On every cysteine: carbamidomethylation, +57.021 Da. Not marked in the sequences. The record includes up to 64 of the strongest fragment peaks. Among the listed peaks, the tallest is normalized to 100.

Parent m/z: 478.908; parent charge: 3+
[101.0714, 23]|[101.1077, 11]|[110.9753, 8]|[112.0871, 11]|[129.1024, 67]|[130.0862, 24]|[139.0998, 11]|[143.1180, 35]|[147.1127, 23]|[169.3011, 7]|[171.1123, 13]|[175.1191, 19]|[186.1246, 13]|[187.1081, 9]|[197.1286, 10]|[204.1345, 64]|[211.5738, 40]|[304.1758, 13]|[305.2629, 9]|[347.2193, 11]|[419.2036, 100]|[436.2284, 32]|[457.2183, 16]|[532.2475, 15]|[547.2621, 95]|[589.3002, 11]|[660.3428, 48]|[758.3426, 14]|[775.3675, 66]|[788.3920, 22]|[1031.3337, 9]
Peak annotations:
| m/z | ion |
|---|---|
| 147.1127 | y1 +K |
| 204.1345 | y2 +G |
| 589.3002 | y5 +NRD |
| 304.1758 | b2 +RF |
| 419.2036 | b3 +D |
| 547.2621 | b4 +Q |
| 660.3428 | b5 +L |
| 775.3675 | b6 +D |
| 129.1024 | y1-H2O |
| 130.0862 | y1-NH3 |
| 186.1246 | y2-H2O |
| 187.1081 | y2-NH3 |
| 758.3426 | b6-NH3 |
| 101.0714 | immonium Q |
| 101.1077 | immonium K |
| 112.0871 | immonium R-NH3 |
Likeliest peptide: RFDQLDANRDGK
Estimated probability: 99%
Chemical formula: C59H95N21O21
Share of listed intensity explained: 70%
Bond coverage: 8 of 11
Source protein: Ca2+ sensor (EF-Hand superfamily) (H16_A3531, Q0K5Y1)
Residues: 142-153
Species: Cupriavidus necator
Observed mass: 1433.702 Da

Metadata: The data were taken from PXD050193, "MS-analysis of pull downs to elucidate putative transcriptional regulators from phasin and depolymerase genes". Taxon: Cupriavidus necator H16. Recorded for this sample: strain: Re2058/pCB113 (derived from H16); material: promoter pull-down eluate from crude protein extract; medium: mineral salts medium with canola oil and urea; treatment: promoter DNA pull-down. The protein sample was treated with trypsin for digestion. Acquisition instrument: Q Exactive HF. These are deconvoluted peaks, so an ion of higher charge, the precursor included, can appear at its 1+ m/z.